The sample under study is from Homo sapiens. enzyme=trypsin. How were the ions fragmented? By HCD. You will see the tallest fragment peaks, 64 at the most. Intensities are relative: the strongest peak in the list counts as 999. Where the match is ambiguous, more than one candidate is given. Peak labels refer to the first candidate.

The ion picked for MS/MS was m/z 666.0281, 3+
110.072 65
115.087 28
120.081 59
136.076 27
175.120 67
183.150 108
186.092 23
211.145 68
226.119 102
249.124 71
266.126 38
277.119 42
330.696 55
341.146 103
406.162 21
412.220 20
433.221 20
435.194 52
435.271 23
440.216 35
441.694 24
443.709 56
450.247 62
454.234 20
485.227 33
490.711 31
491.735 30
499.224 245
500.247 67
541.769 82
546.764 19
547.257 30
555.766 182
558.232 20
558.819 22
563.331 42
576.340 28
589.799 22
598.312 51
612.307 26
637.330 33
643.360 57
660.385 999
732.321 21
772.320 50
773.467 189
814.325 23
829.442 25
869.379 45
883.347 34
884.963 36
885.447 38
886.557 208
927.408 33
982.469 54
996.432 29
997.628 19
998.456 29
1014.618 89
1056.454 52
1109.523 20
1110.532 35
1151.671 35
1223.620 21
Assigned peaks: y5 at 660.39, y7 at 886.56, y6 at 773.47, b9++ at 555.77, a2 at 183.15, internal-PQD at 341.15, internal-PQ at 226.12, y8 at 1014.62, b2 at 211.15, y1 at 175.12, imm H at 110.07, y3 at 450.25, imm F at 120.08, y5-NH3 at 643.36, y5++ at 330.70, b8 at 982.47, y4 at 563.33, internal-HQ at 266.13, y14-NH3++ at 884.96, b9 at 1110.53, internal-PQDV at 440.22, y9 at 1151.67, b8++ at 491.74, b9-NH3++ at 547.26, y9++ at 576.34, imm Y at 136.08, b10++ at 612.31, y13++ at 829.44, y7-NH3++ at 435.27, b10 at 1223.62, internal-PQDVYE at 732.32, y3-NH3 at 433.22, b4 at 454.23, internal-YEHQ at 558.23, b9-H2O++ at 546.76
Best match: LPQDVYEHQLIPLFQR
Confidence: very high
Mods: none; Monoisotopic mass: 1995.0578 Da; Precursor mass error: +2.3 ppm; Matched intensity: 70%; Bonds covered: 11 of 15; Protein's organism: Homo sapiens; Residues whose order the peaks leave open: L1-P2, V5-E7, F14-Q15